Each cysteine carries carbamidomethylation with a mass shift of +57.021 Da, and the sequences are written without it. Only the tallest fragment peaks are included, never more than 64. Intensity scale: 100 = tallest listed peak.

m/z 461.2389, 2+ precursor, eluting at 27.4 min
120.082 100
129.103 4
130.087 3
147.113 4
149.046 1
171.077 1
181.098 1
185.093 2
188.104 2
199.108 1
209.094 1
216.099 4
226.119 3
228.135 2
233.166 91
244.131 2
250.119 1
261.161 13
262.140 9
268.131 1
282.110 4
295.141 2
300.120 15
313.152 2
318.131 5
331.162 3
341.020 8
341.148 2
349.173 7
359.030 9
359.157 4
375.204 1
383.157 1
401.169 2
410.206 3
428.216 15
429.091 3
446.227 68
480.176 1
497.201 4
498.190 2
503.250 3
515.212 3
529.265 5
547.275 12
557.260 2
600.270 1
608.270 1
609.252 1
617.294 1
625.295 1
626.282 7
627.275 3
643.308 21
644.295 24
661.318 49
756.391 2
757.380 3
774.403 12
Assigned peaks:
147.113: y1
262.140: y2
349.173: y3
446.227: y4
547.275: y5
661.318: y6
331.162: y6++
774.403: y7
261.161: b2
375.204: b3
129.103: y1-H2O
130.087: y1-NH3
244.131: y2-H2O
428.216: y4-H2O
529.265: y5-H2O
644.295: y6-NH3
756.391: y7-H2O
757.380: y7-NH3
643.308: b6-NH3
233.166: a2
181.098: int TP-H2O
185.093: int PS
188.104: int NT-CO
199.108: int TP
216.099: int NT
228.135: int LN
282.110: int PSD-H2O
295.141: int NTP-H2O
300.120: int PSD
313.152: int NTP
401.169: int TPSD
120.082: imm. F
Interpretation: FLNTPSDK
Estimated confidence: 99%
Chemical formula: C41H64N10O14
Calculated mass: 920.4603 Da
Mass error: +3.1 ppm
Observed mass: 920.463 Da
Order not fixed by the main ion series: none

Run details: Source organism: Homo sapiens. Digestion of the proteins employed trypsin. Fragmented by HCD.